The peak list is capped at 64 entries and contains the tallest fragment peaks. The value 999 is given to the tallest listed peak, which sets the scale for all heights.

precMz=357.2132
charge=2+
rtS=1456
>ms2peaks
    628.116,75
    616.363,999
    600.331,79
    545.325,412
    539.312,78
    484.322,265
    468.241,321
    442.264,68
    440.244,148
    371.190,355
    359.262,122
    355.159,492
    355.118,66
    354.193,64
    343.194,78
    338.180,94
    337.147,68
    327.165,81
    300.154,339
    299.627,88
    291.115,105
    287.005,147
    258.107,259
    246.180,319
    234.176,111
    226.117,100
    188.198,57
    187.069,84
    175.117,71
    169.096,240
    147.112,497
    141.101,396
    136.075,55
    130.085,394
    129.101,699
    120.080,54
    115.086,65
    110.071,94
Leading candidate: PAGELVK
P(correct): 99%
Modified residues: none; Chemical formula: C32H56N8O10; Intensity explained: 79%; Backbone bonds with an ion: 6 of 6; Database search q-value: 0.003; Organism: Blautia producta; Order taken from the database: none
Fragment ions:
| m/z | ion |
|---|---|
| 616.36 | y_6 |
| 129.10 | y_1-H2O |
| 147.11 | y_1 |
| 355.16 | b_4 |
| 545.33 | y_5 |
| 141.10 | a_2 |
| 130.09 | y_1-NH3 |
| 371.19 | internal AGEL |
| 300.15 | internal GEL |
| 468.24 | b_5 |
| 246.18 | y_2 |
| 258.11 | internal AGE |
| 169.10 | b_2 |
| 440.24 | a_5 |
| 359.26 | y_3 |
| 226.12 | b_3 |
| 187.07 | internal GE |
| 327.17 | a_4 |
| 337.15 | b_4-H2O |

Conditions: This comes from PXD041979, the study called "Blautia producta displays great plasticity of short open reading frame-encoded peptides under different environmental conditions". The sample was obtained from Blautia producta ATCC 27340 = DSM 2950. Sample conditions: strain: DSM 2950; genome: CP039126; material: cells; time: exponential phase; medium: YCFA; extract: low-molecular-weight fraction, basic depletion (ACN/TEAB). The digesting enzyme was trypsin. Fragmentation used: HCD.